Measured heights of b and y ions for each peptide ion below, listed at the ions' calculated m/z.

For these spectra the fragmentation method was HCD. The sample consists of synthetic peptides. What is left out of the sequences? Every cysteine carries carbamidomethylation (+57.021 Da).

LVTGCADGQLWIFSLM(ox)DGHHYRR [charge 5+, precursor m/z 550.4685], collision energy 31
```text
Masse 175.119, Int. 106 y1
Masse 213.160, Int. 226 b2
Masse 314.207, Int. 40 b3
Masse 371.229, Int. 16 b4
Masse 413.215, Int. 273 y6++
Masse 429.872, Int. 34 y10+++
Masse 470.728, Int. 72 y7++
Masse 478.895, Int. 104 y11+++
Masse 494.283, Int. 21 y3
Masse 516.589, Int. 39 y12+++
Masse 531.260, Int. 89 b5
Masse 544.246, Int. 162 y8++
Masse 600.788, Int. 136 y9++
Masse 602.297, Int. 62 b6
Masse 631.342, Int. 34 y4
Masse 644.304, Int. 551 y10++
Masse 717.324, Int. 26 b7
Masse 717.838, Int. 1000 y11++
Masse 768.401, Int. 47 y5
Masse 774.380, Int. 507 y12++
Masse 825.423, Int. 55 y6
Masse 867.420, Int. 171 y13++
Masse 902.404, Int. 65 b9
Masse 923.962, Int. 69 y14++
Masse 1015.488, Int. 35 b10
Masse 1016.502, Int. 30 y16++
```

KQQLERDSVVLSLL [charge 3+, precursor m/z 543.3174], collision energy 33
```text
Masse 132.102, Int. 1000 y1
Masse 245.186, Int. 250 y2
Masse 257.161, Int. 22 b2
Masse 332.218, Int. 17 y3
Masse 385.219, Int. 9 b3
Masse 449.741, Int. 11 b7++
Masse 493.257, Int. 114 b8++
Masse 542.791, Int. 700 b9++
Masse 592.325, Int. 972 b10++
Masse 627.346, Int. 73 b5
Masse 648.867, Int. 433 b11++
Masse 692.383, Int. 518 b12++
Masse 748.925, Int. 53 b13++
Masse 898.474, Int. 15 b7
Masse 985.506, Int. 13 b8
Masse 1084.575, Int. 54 b9
Masse 1183.643, Int. 36 b10
```

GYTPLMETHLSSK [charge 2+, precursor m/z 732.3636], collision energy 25
```text
Masse 147.113, Int. 26 y1
Masse 221.092, Int. 158 b2
Masse 234.145, Int. 66 y2
Masse 321.177, Int. 52 y3
Masse 322.140, Int. 160 b3
Masse 434.261, Int. 17 y4
Masse 523.271, Int. 13 y9++
Masse 571.320, Int. 25 y5
Masse 571.797, Int. 1000 y10++
Masse 622.321, Int. 361 y11++
Masse 663.317, Int. 12 b6
Masse 672.367, Int. 43 y6
Masse 801.410, Int. 75 y7
Masse 932.451, Int. 141 y8
Masse 1045.535, Int. 55 y9
Masse 1142.587, Int. 502 y10
Masse 1230.582, Int. 21 b11
Masse 1243.635, Int. 42 y11
Masse 1317.614, Int. 10 b12
```

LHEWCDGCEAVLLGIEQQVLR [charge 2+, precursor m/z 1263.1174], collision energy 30
```text
Masse 175.119, Int. 234 y1
Masse 251.150, Int. 858 b2
Masse 288.203, Int. 113 y2
Masse 380.193, Int. 1000 b3
Masse 387.271, Int. 71 y3
Masse 515.330, Int. 65 y4
Masse 566.272, Int. 168 b4
Masse 643.389, Int. 211 y5
Masse 726.303, Int. 162 b5
Masse 772.431, Int. 350 y6
Masse 841.330, Int. 317 b6
Masse 885.515, Int. 116 y7
Masse 898.351, Int. 80 b7
Masse 942.537, Int. 865 y8
Masse 1055.621, Int. 443 y9
Masse 1058.382, Int. 76 b8
Masse 1168.705, Int. 729 y10
Masse 1206.575, Int. 157 y20++
Masse 1258.462, Int. 228 b10
Masse 1267.773, Int. 238 y11
Masse 1338.810, Int. 189 y12
Masse 1357.530, Int. 379 b11
Masse 1467.853, Int. 123 y13
Masse 1470.614, Int. 226 b12
Masse 1583.698, Int. 166 b13
Masse 1627.884, Int. 52 y14
Masse 1640.720, Int. 44 b14
Masse 1684.905, Int. 320 y15
Masse 1799.932, Int. 100 y16
Masse 1959.963, Int. 107 y17
```

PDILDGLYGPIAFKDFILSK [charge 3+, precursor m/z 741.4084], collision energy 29
```text
Masse 147.113, Int. 100 y1
Masse 213.087, Int. 1000 b2
Masse 234.145, Int. 268 y2
Masse 326.171, Int. 796 b3
Masse 347.229, Int. 141 y3
Masse 425.755, Int. 19 y7++
Masse 439.255, Int. 179 b4
Masse 460.313, Int. 21 y4
Masse 499.289, Int. 33 y8++
Masse 534.808, Int. 51 y9++
Masse 554.282, Int. 215 b5
Masse 607.381, Int. 60 y5
Masse 611.304, Int. 62 b6
Masse 639.876, Int. 155 y11++
Masse 668.387, Int. 295 y12++
Masse 722.408, Int. 103 y6
Masse 724.388, Int. 110 b7
Masse 749.919, Int. 303 y13++
Masse 750.909, Int. 133 b14++
Masse 806.461, Int. 64 y14++
Masse 808.422, Int. 24 b15++
Masse 834.972, Int. 387 y15++
Masse 850.503, Int. 66 y7
Masse 881.956, Int. 16 b16++
Masse 887.451, Int. 51 b8
Masse 892.485, Int. 588 y16++
Masse 944.472, Int. 85 b9
Masse 949.027, Int. 422 y17++
Masse 997.572, Int. 107 y8
Masse 1005.569, Int. 206 y18++
Masse 1063.083, Int. 140 y19++
Masse 1068.609, Int. 96 y9
Masse 1154.609, Int. 21 b11
Masse 1181.693, Int. 18 y10
Masse 1225.646, Int. 15 b12
Masse 1278.746, Int. 65 y11
Masse 1335.767, Int. 93 y12
Masse 1498.830, Int. 32 y13
```

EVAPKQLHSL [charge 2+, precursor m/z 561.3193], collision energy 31
```text
Masse 110.071, Int. 453 immonium H
Masse 219.134, Int. 397 y2
Masse 229.118, Int. 639 b2
Masse 356.193, Int. 253 y3
Masse 411.745, Int. 682 y7++
Masse 447.264, Int. 563 y8++
Masse 469.277, Int. 219 y4
Masse 495.772, Int. 286 b9++
Masse 597.336, Int. 206 y5
Masse 725.430, Int. 224 y6
Masse 822.483, Int. 1000 y7
Masse 893.520, Int. 423 y8
```

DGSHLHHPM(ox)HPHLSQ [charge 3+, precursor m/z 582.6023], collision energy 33
```text
Masse 147.076, Int. 810 y1
Masse 173.056, Int. 96 b2
Masse 234.108, Int. 1000 y2
Masse 260.088, Int. 35 b3
Masse 347.193, Int. 124 y3
Masse 359.685, Int. 13 y6++
Masse 392.678, Int. 182 b7++
Masse 397.147, Int. 291 b4
Masse 433.203, Int. 11 y7++
Masse 481.729, Int. 342 y8++
Masse 484.251, Int. 111 y4
Masse 510.231, Int. 309 b5
Masse 514.722, Int. 67 b9++
Masse 550.259, Int. 106 y9++
Masse 581.304, Int. 344 y5
Masse 583.251, Int. 371 b10++
Masse 618.788, Int. 83 y10++
Masse 631.778, Int. 64 b11++
Masse 647.290, Int. 490 b6
Masse 675.330, Int. 88 y11++
Masse 700.307, Int. 513 b12++
Masse 718.363, Int. 65 y6
Masse 743.860, Int. 66 y12++
Masse 756.849, Int. 71 b13++
Masse 784.349, Int. 418 b7
Masse 787.376, Int. 23 y13++
Masse 800.365, Int. 40 b14++
Masse 865.398, Int. 27 y7
Masse 962.451, Int. 138 y8
Masse 1028.437, Int. 51 b9
Masse 1165.496, Int. 78 b10
```

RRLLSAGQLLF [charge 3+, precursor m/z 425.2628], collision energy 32
```text
Masse 166.086, Int. 280 y1
Masse 279.170, Int. 21 y2
Masse 349.227, Int. 17 b6++
Masse 377.738, Int. 78 b7++
Masse 441.767, Int. 1000 b8++
Masse 498.309, Int. 320 b9++
Masse 554.851, Int. 47 b10++
Masse 754.468, Int. 35 b7
Masse 882.527, Int. 106 b8
Masse 995.611, Int. 13 b9
```

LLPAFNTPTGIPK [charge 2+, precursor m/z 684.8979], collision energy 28
```text
Masse 147.113, Int. 4 y1
Masse 227.175, Int. 49 b2
Masse 244.166, Int. 145 y2
Masse 324.228, Int. 5 b3
Masse 357.250, Int. 2 y3
Masse 395.265, Int. 4 b4
Masse 414.271, Int. 4 y4
Masse 487.769, Int. 6 y9++
Masse 515.319, Int. 1 y5
Masse 523.287, Int. 3 y10++
Masse 542.334, Int. 5 b5
Masse 571.814, Int. 1000 y11++
Masse 612.372, Int. 56 y6
Masse 628.356, Int. 25 y12++
Masse 713.419, Int. 31 y7
Masse 757.424, Int. 2 b7
Masse 827.462, Int. 56 y8
Masse 974.531, Int. 100 y9
Masse 1012.546, Int. 3 b10
Masse 1045.568, Int. 41 y10
Masse 1125.630, Int. 8 b11
Masse 1142.620, Int. 129 y11
```

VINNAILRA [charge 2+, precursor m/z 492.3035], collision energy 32
```text
Masse 213.160, Int. 259 b2
Masse 236.666, Int. 1 y4++
Masse 246.156, Int. 85 y2
Masse 272.184, Int. 1 y5++
Masse 327.203, Int. 47 b3
Masse 329.206, Int. 4 y6++
Masse 359.240, Int. 202 y3
Masse 386.227, Int. 11 y7++
Masse 441.246, Int. 12 b4
Masse 442.769, Int. 14 y8++
Masse 472.324, Int. 258 y4
Masse 512.283, Int. 33 b5
Masse 543.361, Int. 206 y5
Masse 625.367, Int. 2 b6
Masse 657.404, Int. 233 y6
Masse 771.447, Int. 1000 y7
Masse 884.531, Int. 79 y8
```

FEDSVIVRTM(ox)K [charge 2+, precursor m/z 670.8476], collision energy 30
```text
Masse 147.113, Int. 681 y1
Masse 277.118, Int. 637 b2
Masse 392.145, Int. 159 b3
Masse 475.279, Int. 139 y8++
Masse 532.792, Int. 206 y9++
Masse 650.365, Int. 741 y5
Masse 763.449, Int. 1000 y6
Masse 862.518, Int. 178 y7
Masse 949.550, Int. 255 y8
Masse 1064.577, Int. 693 y9
```

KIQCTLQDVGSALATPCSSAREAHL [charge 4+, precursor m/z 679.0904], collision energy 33
```text
Masse 132.102, Int. 573 y1
Masse 242.186, Int. 64 b2
Masse 269.161, Int. 387 y2
Masse 316.165, Int. 25 b5++
Masse 340.198, Int. 69 y3
Masse 348.693, Int. 30 y6++
Masse 370.245, Int. 168 b3
Masse 372.707, Int. 52 b6++
Masse 436.737, Int. 51 b7++
Masse 494.250, Int. 136 b8++
Masse 515.740, Int. 63 y9++
Masse 530.276, Int. 52 b4
Masse 543.784, Int. 91 b9++
Masse 564.267, Int. 1000 y10++
Masse 572.295, Int. 67 b10++
Masse 614.791, Int. 419 y11++
Masse 625.342, Int. 41 y5
Masse 631.323, Int. 239 b5
Masse 650.309, Int. 383 y12++
Masse 696.379, Int. 44 y6
Masse 706.851, Int. 213 y13++
Masse 742.370, Int. 154 y14++
Masse 744.407, Int. 402 b6
Masse 783.411, Int. 91 y7
Masse 785.886, Int. 60 y15++
Masse 793.914, Int. 58 b15++
Masse 814.396, Int. 271 y16++
Masse 870.443, Int. 116 y8
Masse 872.466, Int. 103 b7
Masse 987.493, Int. 332 b8
Masse 1030.474, Int. 57 y9
Masse 1127.526, Int. 355 y10
Masse 1228.574, Int. 64 y11
```